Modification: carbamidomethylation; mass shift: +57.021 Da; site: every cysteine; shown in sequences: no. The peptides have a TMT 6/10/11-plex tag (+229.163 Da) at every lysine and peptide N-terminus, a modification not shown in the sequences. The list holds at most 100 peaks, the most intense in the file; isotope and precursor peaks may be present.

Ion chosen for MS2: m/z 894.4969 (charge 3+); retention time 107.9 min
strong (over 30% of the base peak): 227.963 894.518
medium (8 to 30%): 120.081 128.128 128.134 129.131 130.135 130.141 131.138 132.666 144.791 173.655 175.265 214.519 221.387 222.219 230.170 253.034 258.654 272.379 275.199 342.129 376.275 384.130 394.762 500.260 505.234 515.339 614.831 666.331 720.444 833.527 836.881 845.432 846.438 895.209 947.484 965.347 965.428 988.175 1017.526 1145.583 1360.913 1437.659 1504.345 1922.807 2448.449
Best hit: VAMQDATAQMALLQFISSGLK
P(correct): 90%
Elemental formula: C113[13C]8H203N27[15N]2O34S2
Calculated mass: 2680.4698 Da
Explained intensity: 34%
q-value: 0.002
Species: Drosophila melanogaster
Peaks accounted for:
- 120.081: imm(F)
- 128.128: reporter
- 128.134: reporter
- 129.131: reporter
- 130.135: reporter
- 130.141: reporter
- 131.138: reporter
- 230.170: whole tag
- 376.275: y1
- 720.444: y5
- 833.527: y6
- 845.432: b6
- 846.438: b6 iso1
- 1017.526: b8
- 1145.583: b9

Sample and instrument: Sample species: Drosophila melanogaster. The sample: material: embryos; time: 18-24 h after egg laying; extract: anti-HA immunoprecipitation; mixed conditions: BRWD3-HA IP and Oregon-R control IP, 3 replicates each. The protein sample was treated with trypsin for digestion. The peptide ions were fragmented by HCD; the mass spectrometer was Orbitrap Fusion.